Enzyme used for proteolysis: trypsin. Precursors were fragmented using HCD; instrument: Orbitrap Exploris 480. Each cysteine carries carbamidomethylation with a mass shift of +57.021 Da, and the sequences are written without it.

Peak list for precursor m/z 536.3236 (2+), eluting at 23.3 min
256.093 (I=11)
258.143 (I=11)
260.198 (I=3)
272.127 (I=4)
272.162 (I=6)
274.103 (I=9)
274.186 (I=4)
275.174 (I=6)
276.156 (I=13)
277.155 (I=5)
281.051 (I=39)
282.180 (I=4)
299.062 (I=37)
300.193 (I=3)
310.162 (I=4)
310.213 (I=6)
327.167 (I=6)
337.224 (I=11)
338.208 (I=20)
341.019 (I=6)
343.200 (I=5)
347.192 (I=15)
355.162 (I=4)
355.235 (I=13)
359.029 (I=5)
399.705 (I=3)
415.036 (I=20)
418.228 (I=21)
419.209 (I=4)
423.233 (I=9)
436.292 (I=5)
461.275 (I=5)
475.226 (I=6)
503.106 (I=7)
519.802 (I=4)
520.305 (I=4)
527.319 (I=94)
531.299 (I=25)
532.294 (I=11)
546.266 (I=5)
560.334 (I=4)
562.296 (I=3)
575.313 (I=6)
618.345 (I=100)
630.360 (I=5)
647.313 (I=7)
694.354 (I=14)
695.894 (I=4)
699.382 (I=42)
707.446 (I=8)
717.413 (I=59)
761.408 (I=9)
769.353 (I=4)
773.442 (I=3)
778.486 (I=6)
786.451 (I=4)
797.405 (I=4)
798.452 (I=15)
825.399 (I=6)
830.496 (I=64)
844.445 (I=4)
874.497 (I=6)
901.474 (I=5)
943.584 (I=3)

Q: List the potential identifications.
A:
* QLLVSLAAEK, 99%

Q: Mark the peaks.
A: y6 = 618.345, precursor-H2O 2+ = 527.319, y8 = 830.496, y7 = 717.413, y4 = 418.228, b3-NH3 = 338.208, y3 = 347.192, b3 = 355.235, y2 = 276.156, y2-H2O = 258.143, b3-H2O = 337.224, b7-H2O = 707.446, b8-H2O = 778.486, internal SLA = 272.162, b4-H2O = 436.292, internal LVS-H2O = 282.180, internal LVS = 300.193, y9 = 943.584